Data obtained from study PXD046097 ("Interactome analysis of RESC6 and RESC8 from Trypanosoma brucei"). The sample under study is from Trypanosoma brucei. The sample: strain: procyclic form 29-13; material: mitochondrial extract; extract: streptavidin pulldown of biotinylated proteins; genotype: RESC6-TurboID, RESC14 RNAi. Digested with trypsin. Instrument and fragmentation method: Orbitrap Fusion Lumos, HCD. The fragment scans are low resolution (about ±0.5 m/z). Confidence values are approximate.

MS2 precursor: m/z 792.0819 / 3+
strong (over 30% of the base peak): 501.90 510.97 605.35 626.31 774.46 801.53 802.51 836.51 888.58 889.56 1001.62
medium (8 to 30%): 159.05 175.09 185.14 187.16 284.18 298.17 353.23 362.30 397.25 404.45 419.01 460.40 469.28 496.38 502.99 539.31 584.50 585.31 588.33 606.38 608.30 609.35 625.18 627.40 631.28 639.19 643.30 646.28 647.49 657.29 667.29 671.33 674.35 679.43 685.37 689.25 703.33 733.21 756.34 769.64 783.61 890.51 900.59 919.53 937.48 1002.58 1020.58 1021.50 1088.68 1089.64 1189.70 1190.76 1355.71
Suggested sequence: HC[Carbamidomethyl]AGLSPITTFSTISPVPGYLR
Probability correct: 99%
PTMs: carbamidomethylation on C2 | Molecular formula: C107H168N28O31S | Monoisotopic mass: 2373.2151 Da | Error: +3.7 ppm | Bonds covered: 13 of 21 | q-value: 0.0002 | From protein: Malonyl-CoA decarboxylase, mitochondrial, putative (Tb08.29O4.110, Q57VP8) | Residues: 496-517 | Neutral mass: 2373.224 Da | Order taken from the database: H1-C2, G4-L5, T10-F11, S12-T13, P16-V17, P18-L21
Peak labels:
| m/z | ion |
|---|---|
| 888.58 | y(8) |
| 801.53 | y(7) |
| 889.56 | y(8) 13C |
| 626.31 | b(6) |
| 605.35 | y(5) |
| 802.51 | y(7) 13C |
| 1001.62 | y(9) |
| 608.30 | b(6)-H2O |
| 1189.70 | y(11) |
| 584.50 | b(11)-H2O++ |
| 1002.58 | y(9) 13C |
| 419.01 | b(8)++ |
| 362.30 | b(7)++ |
| 175.09 | y(1) |
| 606.38 | y(5) 13C |
| 1190.76 | y(11) 13C |
| 1020.58 | b(10)-H2O |
| 937.48 | b(9) |
| 627.40 | b(6) 13C |
| 919.53 | b(9)-H2O |
| 185.14 | b(3)++ |
| 539.31 | b(5) |
| 609.35 | b(6)-H2O 13C |
| 1355.71 | b(13)-H2O |
| 469.28 | b(9)++ |
| 588.33 | y(5)-NH3 |
| 1021.50 | b(10)-H2O 13C |
| 298.17 | b(2) |